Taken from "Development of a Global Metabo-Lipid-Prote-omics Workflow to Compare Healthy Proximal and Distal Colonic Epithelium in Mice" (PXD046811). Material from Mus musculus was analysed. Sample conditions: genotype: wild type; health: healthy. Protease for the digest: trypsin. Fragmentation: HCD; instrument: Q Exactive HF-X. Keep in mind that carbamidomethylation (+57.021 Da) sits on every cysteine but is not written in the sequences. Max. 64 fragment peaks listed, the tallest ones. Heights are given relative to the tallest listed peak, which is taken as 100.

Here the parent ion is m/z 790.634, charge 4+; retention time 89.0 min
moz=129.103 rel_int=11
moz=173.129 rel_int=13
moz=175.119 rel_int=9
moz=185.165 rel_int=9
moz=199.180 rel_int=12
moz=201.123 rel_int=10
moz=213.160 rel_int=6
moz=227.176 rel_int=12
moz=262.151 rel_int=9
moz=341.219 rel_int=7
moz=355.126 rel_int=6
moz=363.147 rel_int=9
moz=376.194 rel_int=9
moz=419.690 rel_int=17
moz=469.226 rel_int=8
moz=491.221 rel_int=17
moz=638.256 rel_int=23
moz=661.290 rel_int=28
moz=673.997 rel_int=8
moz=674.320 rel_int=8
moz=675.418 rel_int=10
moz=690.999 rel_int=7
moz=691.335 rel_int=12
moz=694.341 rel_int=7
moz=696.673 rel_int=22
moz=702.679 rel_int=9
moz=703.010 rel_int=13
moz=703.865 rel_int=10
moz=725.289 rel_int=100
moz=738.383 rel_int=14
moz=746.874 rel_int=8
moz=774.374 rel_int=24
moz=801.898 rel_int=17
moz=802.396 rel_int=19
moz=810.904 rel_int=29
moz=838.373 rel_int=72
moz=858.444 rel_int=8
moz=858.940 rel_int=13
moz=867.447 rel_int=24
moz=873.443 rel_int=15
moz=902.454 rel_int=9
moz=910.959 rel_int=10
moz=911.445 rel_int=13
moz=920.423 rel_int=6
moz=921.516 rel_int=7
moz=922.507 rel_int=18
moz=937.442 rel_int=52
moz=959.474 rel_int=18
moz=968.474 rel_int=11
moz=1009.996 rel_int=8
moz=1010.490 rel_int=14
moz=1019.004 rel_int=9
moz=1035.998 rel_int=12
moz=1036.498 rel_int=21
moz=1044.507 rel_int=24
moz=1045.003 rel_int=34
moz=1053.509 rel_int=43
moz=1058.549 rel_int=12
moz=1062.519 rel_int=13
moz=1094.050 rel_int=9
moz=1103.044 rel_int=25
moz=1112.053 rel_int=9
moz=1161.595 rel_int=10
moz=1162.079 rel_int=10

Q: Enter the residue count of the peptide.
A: Residue count: 27.

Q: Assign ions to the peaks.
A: 173.129 -> IS-28 internal | 175.119 -> y1 | 185.165 -> VL-28 internal | 201.123 -> IS internal | 213.160 -> VL internal | 262.151 -> y2 | 363.147 -> y6^2 | 376.194 -> y3 | 419.690 -> y7^2 | 469.226 -> y8^2 | 491.221 -> y4 | 638.256 -> y5 | 661.290 -> y6-64 | 725.289 -> y6 | 746.874 -> b12^2 | 774.374 -> y7-64 | 801.898 -> b13-18^2 | 802.396 -> b13-17^2 | 810.904 -> b13^2 | 838.373 -> y7 | 858.444 -> b14-18^2 | 858.940 -> b14-17^2 | 867.447 -> b14^2 | 873.443 -> y8-64 | 902.454 -> b15-17^2 | 910.959 -> b15^2 | 920.423 -> y8-17 | 937.442 -> y8 | 959.474 -> b16-18^2 | 968.474 -> b16^2 | 1009.996 -> b17-18^2 | 1010.490 -> b17-17^2 | 1019.004 -> b17^2 | 1053.509 -> b18-18^2 | 1062.519 -> b18^2 | 1103.044 -> b19-18^2 | 1112.053 -> b19^2

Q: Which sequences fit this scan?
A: QIHEEEIRELQSQISDTSVVLSM(+15.99)DNSR [0.99]

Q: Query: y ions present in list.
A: y1, y2, y3, y4, y5, y6, y7 and y8.

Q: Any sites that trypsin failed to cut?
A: Uncut after R8; total 1.

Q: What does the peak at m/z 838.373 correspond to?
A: For m/z 838.373, the assignment is y7: the last 7 residues (LSMDNSR), charge 1+.

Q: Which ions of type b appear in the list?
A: b12, b13, b14, b15, b16, b17, b18 and b19.